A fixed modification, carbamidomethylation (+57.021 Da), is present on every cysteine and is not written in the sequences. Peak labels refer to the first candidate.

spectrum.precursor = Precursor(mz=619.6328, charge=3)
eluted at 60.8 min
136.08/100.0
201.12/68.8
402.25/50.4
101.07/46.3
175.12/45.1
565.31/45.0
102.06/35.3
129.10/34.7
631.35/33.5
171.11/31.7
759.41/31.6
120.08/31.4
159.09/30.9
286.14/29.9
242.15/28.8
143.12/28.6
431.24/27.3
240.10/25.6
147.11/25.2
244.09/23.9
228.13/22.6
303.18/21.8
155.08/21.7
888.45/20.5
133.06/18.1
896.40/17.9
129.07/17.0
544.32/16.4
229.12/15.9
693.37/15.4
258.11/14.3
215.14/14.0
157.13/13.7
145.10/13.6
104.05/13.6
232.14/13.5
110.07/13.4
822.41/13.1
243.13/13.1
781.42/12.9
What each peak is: y1 175.12; y4 402.25; y5 565.31; y6 693.37; y7 822.41; b2 171.11; b3 286.14; a2 143.12; int(GAV) 228.13; imm(Q) 101.07; imm(E) 102.06; imm(Y) 136.08
Candidate: VADLTEQYNEQYGAVR as its M+1 isotope
Conf.: probable, 90%
Calculated mass: 1854.8748 Da
Share of listed intensity explained: 42%
Bond coverage: 7 of 15
Observed mass: 1855.877 Da (M+1 peak)

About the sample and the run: Taxon: Homo sapiens. The sample: method: strong cation exchange fractionation; extract: strong cation exchange peptide fraction; fraction: SCX fraction 3. Digestion protease: trypsin. The method of fragmentation was HCD.